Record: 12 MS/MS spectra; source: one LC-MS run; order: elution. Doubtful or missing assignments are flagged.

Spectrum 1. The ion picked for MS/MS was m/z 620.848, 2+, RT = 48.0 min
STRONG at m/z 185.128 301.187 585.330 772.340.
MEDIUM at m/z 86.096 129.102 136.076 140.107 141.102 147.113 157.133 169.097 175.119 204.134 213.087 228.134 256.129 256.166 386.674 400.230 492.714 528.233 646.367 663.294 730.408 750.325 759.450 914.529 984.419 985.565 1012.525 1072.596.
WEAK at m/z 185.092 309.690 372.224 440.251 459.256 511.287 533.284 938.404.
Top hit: APSAK(+56.03)GTISAPGK 0.90
Mods: propionylation on K5
Chemical formula: C54H93N15O18
Matched intensity: 48%
Marked peaks: 86.096 is immonium L/I | 129.102 is y1-H2O | 141.102 is a2 | 147.113 is y1 | 169.097 is b2 | 185.092 is internal-PS | 204.134 is y2 | 228.134 is a3 | 256.129 is b3 | 256.166 is internal-AK(+56.03) | 301.187 is y3 | 372.224 is y4 | 440.251 is internal-PSAK(+56.03) | 459.256 is y5 | 511.287 is b5 | 585.330 is y12²⁺ | 730.408 is y8 | 914.529 is y9 | 985.565 is y10 | 1072.596 is y11

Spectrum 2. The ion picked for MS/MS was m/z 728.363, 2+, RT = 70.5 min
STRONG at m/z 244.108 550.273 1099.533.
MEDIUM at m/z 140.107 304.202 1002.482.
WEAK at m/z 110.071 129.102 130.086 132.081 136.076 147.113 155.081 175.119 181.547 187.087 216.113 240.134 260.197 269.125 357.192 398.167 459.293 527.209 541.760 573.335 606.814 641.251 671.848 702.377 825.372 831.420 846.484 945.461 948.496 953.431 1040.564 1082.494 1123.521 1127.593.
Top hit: GWIPGNEENK(+56.03)QK 0.90
Mods: propionylation on K10
Chemical formula: C64H98N18O21
Matched intensity: 78%
Marked peaks: 129.102 is y1-H2O | 130.086 is y1-NH3 | 147.113 is y1 | 155.081 is internal-PG | 216.113 is a2 | 244.108 is b2 | 269.125 is internal-PGN | 357.192 is b3 | 398.167 is internal-PGNE | 459.293 is y3 | 527.209 is internal-PGNEE | 541.760 is y9-NH3²⁺ | 550.273 is y9²⁺ | 573.335 is y4 | 606.814 is y10²⁺ | 641.251 is internal-PGNEEN | 702.377 is y5 | 831.420 is y6 | 945.461 is y7 | 1002.482 is y8 | 1099.533 is y9

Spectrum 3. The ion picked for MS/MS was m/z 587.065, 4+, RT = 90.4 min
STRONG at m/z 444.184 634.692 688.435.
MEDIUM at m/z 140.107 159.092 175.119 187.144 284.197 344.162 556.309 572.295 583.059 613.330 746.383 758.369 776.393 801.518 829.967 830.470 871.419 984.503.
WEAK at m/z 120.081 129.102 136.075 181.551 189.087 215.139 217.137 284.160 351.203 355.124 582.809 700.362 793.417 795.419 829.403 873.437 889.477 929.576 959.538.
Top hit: RGDDSRPGPWRPLVK(+56.03)PGGWR 0.40
Marked peaks: 159.092 is immonium W | 175.119 is y1 | 344.162 is b6²⁺ | 444.184 is b4 | 572.295 is y5 | 582.809 is precursor-NH3⁴⁺ | 583.059 is precursor-NH3⁴⁺ M+1 | 634.692 is y16³⁺ | 795.419 is b14²⁺ | 829.967 is y14²⁺ | 830.470 is y14²⁺ M+1

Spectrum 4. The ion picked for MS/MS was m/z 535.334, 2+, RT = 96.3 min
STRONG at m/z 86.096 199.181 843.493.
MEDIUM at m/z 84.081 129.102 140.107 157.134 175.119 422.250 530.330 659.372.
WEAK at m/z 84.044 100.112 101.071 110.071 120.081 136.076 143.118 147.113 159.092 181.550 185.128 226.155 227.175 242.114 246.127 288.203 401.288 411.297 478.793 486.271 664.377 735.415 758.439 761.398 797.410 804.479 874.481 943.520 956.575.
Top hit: LIK(+56.03)EELIR 0.90
Mods: propionylation on K3
Chemical formula: C49H88N12O14
Matched intensity: 64%
Marked peaks: 84.044 is immonium E-H2O | 86.096 is immonium L/I | 175.119 is y1 | 199.181 is a2 | 227.175 is b2 | 288.203 is y2 | 401.288 is y3 | 411.297 is b3 | 422.250 is y6²⁺ | 478.793 is y7²⁺ | 530.330 is y4 | 659.372 is y5 | 843.493 is y6 | 956.575 is y7

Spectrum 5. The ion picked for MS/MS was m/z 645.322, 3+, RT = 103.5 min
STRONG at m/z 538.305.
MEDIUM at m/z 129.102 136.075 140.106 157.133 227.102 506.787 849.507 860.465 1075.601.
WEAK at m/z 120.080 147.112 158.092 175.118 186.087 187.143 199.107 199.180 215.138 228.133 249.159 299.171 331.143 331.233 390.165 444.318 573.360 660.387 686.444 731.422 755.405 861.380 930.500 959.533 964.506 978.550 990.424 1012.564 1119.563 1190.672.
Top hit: AIK(+56.03)EMGFTNMTEIQHK 0.25
Marked peaks: 120.080 is immonium F | 129.102 is y1-H2O | 147.112 is y1 | 157.133 is a2 | 755.405 is y6

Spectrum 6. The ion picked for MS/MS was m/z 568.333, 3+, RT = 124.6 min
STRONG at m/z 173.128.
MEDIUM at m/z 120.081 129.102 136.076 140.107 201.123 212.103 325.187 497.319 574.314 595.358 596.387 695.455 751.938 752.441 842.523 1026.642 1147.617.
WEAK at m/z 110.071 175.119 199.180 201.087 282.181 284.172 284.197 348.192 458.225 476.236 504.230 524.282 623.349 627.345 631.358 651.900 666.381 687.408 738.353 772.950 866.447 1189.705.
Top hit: TVEALYK(+56.03)FVVPKPR 0.90
Mods: propionylation on K7
Chemical formula: C82H131N19O20
Matched intensity: 53%
Marked peaks: 120.081 is immonium F | 136.076 is immonium Y | 173.128 is a2 | 175.119 is y1 | 201.087 is internal-EA | 201.123 is b2 | 348.192 is internal-YK(+56.03) | 497.319 is y4 | 595.358 is y9²⁺ | 596.387 is y5 | 651.900 is y10²⁺ | 695.455 is y6 | 751.938 is y12²⁺ | 752.441 is y12²⁺ M+1 | 842.523 is y7 | 1026.642 is y8 | 1189.705 is y9

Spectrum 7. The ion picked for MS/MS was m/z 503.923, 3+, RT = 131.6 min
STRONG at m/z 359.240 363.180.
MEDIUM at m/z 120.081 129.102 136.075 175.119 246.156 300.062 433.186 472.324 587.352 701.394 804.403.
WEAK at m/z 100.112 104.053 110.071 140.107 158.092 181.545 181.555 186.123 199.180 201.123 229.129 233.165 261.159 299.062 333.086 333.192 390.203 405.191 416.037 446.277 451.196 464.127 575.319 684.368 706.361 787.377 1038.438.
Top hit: GKFLEMCNDLLAR 0.99
Mods: none
Chemical formula: C65H108N18O19S2
Matched intensity: 66%
Marked peaks: 104.053 is immonium M | 120.081 is immonium F | 158.092 is y1-NH3 | 175.119 is y1 | 186.123 is b2 | 229.129 is y2-NH3 | 233.165 is internal-FL-CO | 246.156 is y2 | 261.159 is internal-FL | 333.086 is internal-CND | 333.192 is b3 | 359.240 is y3 | 390.203 is internal-FLE | 405.191 is b7²⁺ | 446.277 is b4 | 464.127 is internal-MCND | 472.324 is y4 | 575.319 is b5 | 587.352 is y5 | 684.368 is y6-NH3 | 701.394 is y6 | 706.361 is b6 | 787.377 is y7-NH3 | 804.403 is y7 | 1038.438 is b9

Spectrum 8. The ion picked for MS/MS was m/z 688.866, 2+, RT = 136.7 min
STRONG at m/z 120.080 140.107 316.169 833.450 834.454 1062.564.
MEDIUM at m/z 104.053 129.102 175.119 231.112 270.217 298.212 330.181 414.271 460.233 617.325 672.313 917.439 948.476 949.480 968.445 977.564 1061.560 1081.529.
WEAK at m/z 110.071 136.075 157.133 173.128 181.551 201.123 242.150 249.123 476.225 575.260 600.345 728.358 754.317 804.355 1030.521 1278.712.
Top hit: MK(+56.03)IDPEAFITR 0.40
Marked peaks: 104.053 is immonium M | 120.080 is immonium F | 175.119 is y1 | 316.169 is b2 | 833.450 is y7 | 948.476 is y8 | 1061.560 is y9

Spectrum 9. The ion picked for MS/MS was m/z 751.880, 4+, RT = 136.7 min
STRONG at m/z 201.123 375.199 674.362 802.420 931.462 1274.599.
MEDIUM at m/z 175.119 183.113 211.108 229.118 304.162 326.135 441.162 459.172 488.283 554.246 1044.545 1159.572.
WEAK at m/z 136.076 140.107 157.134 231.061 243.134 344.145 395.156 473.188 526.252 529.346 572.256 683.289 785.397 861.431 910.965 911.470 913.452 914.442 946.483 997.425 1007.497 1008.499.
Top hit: TQK(+56.03)EIEQEAAVELSQLRDPQHDLDR 0.30
Marked peaks: 175.119 is y1 | 526.252 is b4-NH3 | 785.397 is b6 | 861.431 is y14²⁺ | 910.965 is y15²⁺ | 911.470 is y15²⁺ M+1 | 946.483 is y16²⁺

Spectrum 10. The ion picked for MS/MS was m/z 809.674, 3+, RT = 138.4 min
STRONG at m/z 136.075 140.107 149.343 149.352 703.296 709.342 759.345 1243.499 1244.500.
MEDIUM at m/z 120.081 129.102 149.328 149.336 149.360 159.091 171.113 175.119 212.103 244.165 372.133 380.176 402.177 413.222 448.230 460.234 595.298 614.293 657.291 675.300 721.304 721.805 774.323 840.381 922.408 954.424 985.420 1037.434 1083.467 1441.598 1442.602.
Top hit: AGDWK(+57.02)C(+57.02)PNPTC(+57.02)ENMNFSWR 0.50; or (+57.02)-AGDWKC(+57.02)PNPTC(+57.02)ENMNFSWR 0.10; or AGD(+57.02)WKC(+57.02)PNPTC(+57.02)ENMNFSWR 0.10
Localization is not certain.
Marked peaks for the first candidate: 120.081 is immonium F | 159.091 is immonium W | 175.119 is y1 | 372.133 is internal-C(+57.02)PN | 448.230 is y3 | 595.298 is y4 | 709.342 is y5 | 721.304 is y11²⁺ | 721.805 is y11²⁺ M+1 | 840.381 is y6 | 954.424 is y7 | 1083.467 is b9 | 1243.499 is y9 | 1244.500 is y9 M+1 | 1441.598 is y11 | 1442.602 is y11 M+1

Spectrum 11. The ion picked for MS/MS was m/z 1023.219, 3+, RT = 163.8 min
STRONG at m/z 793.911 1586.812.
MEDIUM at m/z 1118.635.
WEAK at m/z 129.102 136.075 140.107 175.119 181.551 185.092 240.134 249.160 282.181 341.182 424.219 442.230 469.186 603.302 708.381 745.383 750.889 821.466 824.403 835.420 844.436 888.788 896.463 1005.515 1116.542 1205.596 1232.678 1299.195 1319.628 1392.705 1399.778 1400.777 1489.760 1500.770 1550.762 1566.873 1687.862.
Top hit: TSPK(+56.03)PAVVETVTTAKPQQIQALMDEVTK with an M+1 precursor 0.40
Marked peaks: 129.102 is y1-H2O | 750.889 is y13²⁺ | 835.420 is y7 | 1299.195 is y24²⁺ | 1500.770 is y13 | 1566.873 is b15

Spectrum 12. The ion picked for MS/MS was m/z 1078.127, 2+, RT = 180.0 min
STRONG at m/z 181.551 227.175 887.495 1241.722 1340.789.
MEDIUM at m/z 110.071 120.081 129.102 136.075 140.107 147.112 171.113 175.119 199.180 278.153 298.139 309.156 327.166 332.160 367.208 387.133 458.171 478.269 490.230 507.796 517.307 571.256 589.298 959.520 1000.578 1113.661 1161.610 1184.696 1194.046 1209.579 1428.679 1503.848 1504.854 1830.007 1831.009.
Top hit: LLVPTQYVGAIIGK(+56.03)EGATIR 0.85
Mods: propionylation on K14
Chemical formula: C99H167N25O28
Matched intensity: 56%
Marked peaks: 136.075 is immonium Y | 171.113 is internal-IG | 175.119 is y1 | 199.180 is a2 | 227.175 is b2 | 309.156 is internal-PTQ-H2O | 327.166 is internal-PTQ | 490.230 is internal-PTQY | 517.307 is y5 | 589.298 is internal-PTQYV | 887.495 is y8 | 1000.578 is y9 | 1113.661 is y10 | 1184.696 is y11 | 1241.722 is y12 | 1340.789 is y13 | 1503.848 is y14 | 1504.854 is y14 M+1 | 1830.007 is y17 | 1831.009 is y17 M+1

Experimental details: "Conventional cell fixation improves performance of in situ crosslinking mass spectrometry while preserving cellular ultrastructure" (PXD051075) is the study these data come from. Species listed for the study: Escherichia coli and Homo sapiens. Experimental condition: strain: A549; material: cells; treatment: 4% formaldehyde fixation; dose: 1 mM labeling reagent; time: 30 min labeling; medium: Ham's F-12K with 10% FBS. Cleavage enzyme: trypsin. Note that the data were acquired on Orbitrap Eclipse with HCD fragmentation.